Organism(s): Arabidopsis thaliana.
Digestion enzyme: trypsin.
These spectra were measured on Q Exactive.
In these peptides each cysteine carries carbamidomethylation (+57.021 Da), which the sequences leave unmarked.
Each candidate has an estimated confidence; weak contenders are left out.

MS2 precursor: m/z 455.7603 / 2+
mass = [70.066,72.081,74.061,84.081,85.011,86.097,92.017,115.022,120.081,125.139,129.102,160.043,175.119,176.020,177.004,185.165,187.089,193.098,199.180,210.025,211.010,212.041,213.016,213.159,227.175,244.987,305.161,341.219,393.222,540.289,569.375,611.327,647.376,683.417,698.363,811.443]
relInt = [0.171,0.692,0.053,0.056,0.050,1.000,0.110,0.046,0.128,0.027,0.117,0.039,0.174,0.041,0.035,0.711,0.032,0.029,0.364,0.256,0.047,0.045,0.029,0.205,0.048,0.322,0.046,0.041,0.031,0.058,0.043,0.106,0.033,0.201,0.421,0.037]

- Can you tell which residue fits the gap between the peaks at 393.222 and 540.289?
  Spacing 147.067 -> phenylalanine (F), residue mass 147.068.

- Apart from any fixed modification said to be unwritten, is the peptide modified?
  No, none to report.

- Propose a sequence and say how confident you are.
  1. VLSAFAFR	99%

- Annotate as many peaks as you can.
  [(86.097, "Imm-L/I"), (185.165, "a2"), (72.081, "Imm-V"), (698.363, "y6"), (213.159, "b2"), (175.119, "y1"), (120.081, "Imm-F"), (611.327, "y5"), (540.289, "y4"), (305.161, "y2-NH3"), (811.443, "y7"), (393.222, "y3")]